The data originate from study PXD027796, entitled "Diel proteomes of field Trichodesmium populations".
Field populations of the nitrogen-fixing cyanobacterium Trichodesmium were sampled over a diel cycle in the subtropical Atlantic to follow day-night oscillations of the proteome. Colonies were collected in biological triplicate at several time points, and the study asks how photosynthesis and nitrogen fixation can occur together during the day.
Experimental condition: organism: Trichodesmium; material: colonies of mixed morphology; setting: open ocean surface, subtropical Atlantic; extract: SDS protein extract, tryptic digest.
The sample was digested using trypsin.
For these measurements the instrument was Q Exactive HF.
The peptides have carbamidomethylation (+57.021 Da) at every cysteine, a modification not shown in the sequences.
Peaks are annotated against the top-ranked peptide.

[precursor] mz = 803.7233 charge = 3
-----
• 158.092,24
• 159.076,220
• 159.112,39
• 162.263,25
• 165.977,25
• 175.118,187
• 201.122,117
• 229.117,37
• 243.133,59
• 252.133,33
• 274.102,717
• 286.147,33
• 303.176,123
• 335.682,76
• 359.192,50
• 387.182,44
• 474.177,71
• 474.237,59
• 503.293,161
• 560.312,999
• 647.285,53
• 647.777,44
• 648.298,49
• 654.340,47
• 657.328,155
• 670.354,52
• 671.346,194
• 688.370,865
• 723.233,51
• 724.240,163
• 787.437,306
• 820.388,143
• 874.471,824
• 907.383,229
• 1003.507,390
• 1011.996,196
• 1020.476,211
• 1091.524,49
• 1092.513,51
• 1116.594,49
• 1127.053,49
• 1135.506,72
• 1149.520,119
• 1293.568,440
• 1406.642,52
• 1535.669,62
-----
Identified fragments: y1+ at 175.118 | y2+ at 303.176 | y4+ at 503.293 | y5+ at 560.312 | y6+ at 688.370 | y7+ at 787.437 | y8+ at 874.471 | y9+ at 1003.507 | y10+ at 1116.594 | y19++ at 1011.996 | b2+ at 159.076 | b3+ at 274.102 | b4+ at 387.182 | b7+ at 657.328 | b8+ at 820.388 | b13+ at 1293.568 | b13++ at 647.285 | b14+ at 1406.642 | b15+ at 1535.669 | y1-NH3+ at 158.092 | y2-NH3+ at 286.147 | y6-H2O+ at 670.354 | y6-NH3+ at 671.346 | y6-H2O++ at 335.682 | a4+ at 359.192 | int. SL at 201.122 | int. DL at 229.117 | int. LE at 243.133 | int. PSSSD at 474.177
Candidate peptides: {"SADLGGRYPSSSDLESVQGSLQR": "very high, 99%"}
Mods: none
Calculated monoisotopic mass: 2408.1568 Da
Precursor mass error: -3.6 ppm
Explained intensity: 84%
Cleavages seen: 14 of 22
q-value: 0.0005
Residues whose order the peaks leave open: S1-A2, G5-R7, P9-D13, S20-L21